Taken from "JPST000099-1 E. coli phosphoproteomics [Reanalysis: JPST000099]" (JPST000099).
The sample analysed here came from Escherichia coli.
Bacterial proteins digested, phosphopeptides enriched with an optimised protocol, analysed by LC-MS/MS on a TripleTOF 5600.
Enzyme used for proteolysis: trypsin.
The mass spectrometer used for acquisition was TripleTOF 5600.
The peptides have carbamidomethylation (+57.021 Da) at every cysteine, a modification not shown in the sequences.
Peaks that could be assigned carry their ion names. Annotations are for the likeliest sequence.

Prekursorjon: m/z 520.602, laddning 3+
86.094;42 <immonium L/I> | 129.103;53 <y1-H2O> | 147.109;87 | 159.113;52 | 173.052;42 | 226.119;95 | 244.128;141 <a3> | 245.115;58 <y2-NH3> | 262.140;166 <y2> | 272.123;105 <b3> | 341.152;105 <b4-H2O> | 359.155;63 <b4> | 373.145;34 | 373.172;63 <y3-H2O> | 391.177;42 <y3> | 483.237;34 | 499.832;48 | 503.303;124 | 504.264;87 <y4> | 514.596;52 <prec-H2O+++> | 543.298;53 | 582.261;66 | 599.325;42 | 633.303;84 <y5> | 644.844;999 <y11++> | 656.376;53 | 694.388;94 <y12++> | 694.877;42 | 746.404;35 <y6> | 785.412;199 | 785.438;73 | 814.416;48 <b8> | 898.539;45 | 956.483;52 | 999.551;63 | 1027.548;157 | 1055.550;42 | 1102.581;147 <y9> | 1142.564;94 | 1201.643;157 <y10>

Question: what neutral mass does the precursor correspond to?
By the relation M = (m/z − 1.00728) × 3, M is 1558.784 Da.

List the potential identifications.
DGVSVAREIELEDK, probability 99%